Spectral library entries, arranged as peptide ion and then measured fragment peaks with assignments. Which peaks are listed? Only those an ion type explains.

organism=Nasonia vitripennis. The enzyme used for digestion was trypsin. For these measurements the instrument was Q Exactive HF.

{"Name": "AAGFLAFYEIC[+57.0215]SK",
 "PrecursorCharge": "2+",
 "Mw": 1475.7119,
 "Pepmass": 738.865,
 "peaks": [
  {"moz": 115.086, "height": 22, "annotation": "a2"},
  {"moz": 120.081, "height": 88, "annotation": "imm(F)"},
  {"moz": 129.102, "height": 26, "annotation": "y1-H2O"},
  {"moz": 130.086, "height": 9, "annotation": "y1-NH3"},
  {"moz": 136.075, "height": 34, "annotation": "imm(Y)"},
  {"moz": 143.081, "height": 30, "annotation": "b2"},
  {"moz": 147.112, "height": 17, "annotation": "y1"},
  {"moz": 157.133, "height": 9, "annotation": "internal LA-CO"},
  {"moz": 177.102, "height": 31, "annotation": "internal GF-CO"},
  {"moz": 185.128, "height": 10, "annotation": "internal LA"},
  {"moz": 200.102, "height": 55, "annotation": "b3"},
  {"moz": 205.097, "height": 17, "annotation": "internal GF"},
  {"moz": 233.164, "height": 12, "annotation": "internal FL-CO"},
  {"moz": 234.144, "height": 16, "annotation": "y2"},
  {"moz": 261.159, "height": 8, "annotation": "internal FL"},
  {"moz": 276.132, "height": 17, "annotation": "internal AGF"},
  {"moz": 293.112, "height": 10, "annotation": "internal YE"},
  {"moz": 318.180, "height": 23, "annotation": "internal GFL"},
  {"moz": 319.175, "height": 75, "annotation": "a4"},
  {"moz": 332.195, "height": 8, "annotation": "internal FLA"},
  {"moz": 347.170, "height": 38, "annotation": "b4"},
  {"moz": 376.161, "height": 7, "annotation": "y3-H2O"},
  {"moz": 389.216, "height": 22, "annotation": "internal AGFL"},
  {"moz": 394.174, "height": 70, "annotation": "y3"},
  {"moz": 432.260, "height": 27, "annotation": "a5"},
  {"moz": 440.179, "height": 11, "annotation": "internal FYE"},
  {"moz": 460.254, "height": 19, "annotation": "b5"},
  {"moz": 503.294, "height": 10, "annotation": "a6"},
  {"moz": 507.258, "height": 38, "annotation": "y4"},
  {"moz": 511.219, "height": 14, "annotation": "internal AFYE"},
  {"moz": 531.290, "height": 9, "annotation": "b6"},
  {"moz": 636.303, "height": 33, "annotation": "y5"},
  {"moz": 799.363, "height": 56, "annotation": "y6"},
  {"moz": 946.432, "height": 77, "annotation": "y7"},
  {"moz": 1017.469, "height": 100, "annotation": "y8"},
  {"moz": 1130.553, "height": 49, "annotation": "y9"},
  {"moz": 1334.639, "height": 9, "annotation": "y11"}
]}
Est. probability: 99%

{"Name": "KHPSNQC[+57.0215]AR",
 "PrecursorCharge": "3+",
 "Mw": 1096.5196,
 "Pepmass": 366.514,
 "peaks": [
  {"moz": 84.045, "height": 11, "annotation": "imm(Q-NH3)"},
  {"moz": 84.081, "height": 100, "annotation": "imm(K-NH3)"},
  {"moz": 110.072, "height": 38, "annotation": "imm(H)"},
  {"moz": 175.119, "height": 42, "annotation": "y1"},
  {"moz": 246.157, "height": 58, "annotation": "y2"},
  {"moz": 249.135, "height": 34, "annotation": "b2-NH3"},
  {"moz": 266.162, "height": 33, "annotation": "b2"},
  {"moz": 406.189, "height": 66, "annotation": "y3"},
  {"moz": 416.691, "height": 12, "annotation": "y7 2+"},
  {"moz": 534.248, "height": 14, "annotation": "y4"}
]}
Est. probability: 99%

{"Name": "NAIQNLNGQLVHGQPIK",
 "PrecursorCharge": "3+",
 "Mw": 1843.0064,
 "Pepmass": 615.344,
 "peaks": [
  {"moz": 129.102, "height": 16, "annotation": "y1-H2O"},
  {"moz": 130.086, "height": 10, "annotation": "y1-NH3"},
  {"moz": 147.112, "height": 20, "annotation": "y1"},
  {"moz": 158.092, "height": 98, "annotation": "a2"},
  {"moz": 186.087, "height": 100, "annotation": "b2"},
  {"moz": 200.138, "height": 17, "annotation": "internal NL-CO"},
  {"moz": 228.134, "height": 16, "annotation": "internal NL"},
  {"moz": 242.150, "height": 19, "annotation": "internal IQ"},
  {"moz": 243.109, "height": 17, "annotation": "internal QN"},
  {"moz": 271.176, "height": 8, "annotation": "a3"},
  {"moz": 281.159, "height": 10, "annotation": "b3-H2O"},
  {"moz": 282.144, "height": 11, "annotation": "b3-NH3"},
  {"moz": 299.171, "height": 65, "annotation": "b3"},
  {"moz": 323.143, "height": 4, "annotation": "internal HGQ"},
  {"moz": 340.195, "height": 5, "annotation": "y6 2+"},
  {"moz": 356.190, "height": 14, "annotation": "internal IQN"},
  {"moz": 357.248, "height": 51, "annotation": "y3"},
  {"moz": 538.811, "height": 11, "annotation": "y10 2+"},
  {"moz": 542.327, "height": 38, "annotation": "y5"},
  {"moz": 587.318, "height": 13, "annotation": "y11-NH3 2+"},
  {"moz": 595.836, "height": 22, "annotation": "y11 2+"},
  {"moz": 643.862, "height": 5, "annotation": "y12-NH3 2+"},
  {"moz": 652.374, "height": 15, "annotation": "y12 2+"},
  {"moz": 652.878, "height": 17, "annotation": "y12 2+ M+1"},
  {"moz": 654.353, "height": 5, "annotation": "b6"},
  {"moz": 679.386, "height": 60, "annotation": "y6"},
  {"moz": 709.395, "height": 24, "annotation": "y13 2+"},
  {"moz": 751.375, "height": 11, "annotation": "b7-NH3"},
  {"moz": 764.920, "height": 35, "annotation": "y14-NH3 2+"},
  {"moz": 773.425, "height": 11, "annotation": "y14 2+"},
  {"moz": 778.455, "height": 41, "annotation": "y7"},
  {"moz": 891.540, "height": 33, "annotation": "y8"},
  {"moz": 1076.619, "height": 31, "annotation": "y10"},
  {"moz": 1190.666, "height": 29, "annotation": "y11"},
  {"moz": 1303.737, "height": 14, "annotation": "y12"},
  {"moz": 1417.769, "height": 9, "annotation": "y13"}
]}
Est. probability: 99%